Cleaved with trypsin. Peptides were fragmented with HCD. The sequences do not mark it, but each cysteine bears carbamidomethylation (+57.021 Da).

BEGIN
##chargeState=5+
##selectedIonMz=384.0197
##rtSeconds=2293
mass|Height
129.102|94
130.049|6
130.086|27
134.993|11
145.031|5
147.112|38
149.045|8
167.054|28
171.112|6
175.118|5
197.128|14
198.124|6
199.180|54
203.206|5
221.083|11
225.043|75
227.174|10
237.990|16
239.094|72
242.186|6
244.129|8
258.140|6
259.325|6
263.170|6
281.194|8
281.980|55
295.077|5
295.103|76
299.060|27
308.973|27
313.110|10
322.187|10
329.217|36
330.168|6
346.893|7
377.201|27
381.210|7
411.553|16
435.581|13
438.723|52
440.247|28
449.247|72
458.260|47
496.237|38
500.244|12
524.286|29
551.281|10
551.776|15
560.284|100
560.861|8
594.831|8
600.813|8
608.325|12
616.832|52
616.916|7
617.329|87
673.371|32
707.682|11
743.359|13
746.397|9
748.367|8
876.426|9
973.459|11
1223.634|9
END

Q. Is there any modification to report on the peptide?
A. No modification to report.

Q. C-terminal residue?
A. It is lysine (K).

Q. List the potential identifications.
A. KSLEILLKDDRLDTEK (99%)

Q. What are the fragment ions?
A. 147.112 -> y1 | 377.201 -> y3 | 381.210 -> y6^2 | 438.723 -> y7^2 | 496.237 -> y8^2 | 560.284 -> y9^2 | 616.832 -> y10^2 | 411.553 -> y10^3 | 673.371 -> y11^2 | 449.247 -> y11^3 | 329.217 -> b3 | 458.260 -> b4 | 129.102 -> y1-18 | 130.086 -> y1-17 | 258.140 -> y2-18 | 973.459 -> y8-18 | 551.281 -> y9-18^2 | 551.776 -> y9-17^2 | 198.124 -> b2-18 | 440.247 -> b4-18 | 199.180 -> internal IL-28 | 227.174 -> internal IL | 242.186 -> internal LK | 244.129 -> internal KD | 330.168 -> internal SLE | 500.244 -> internal DDRL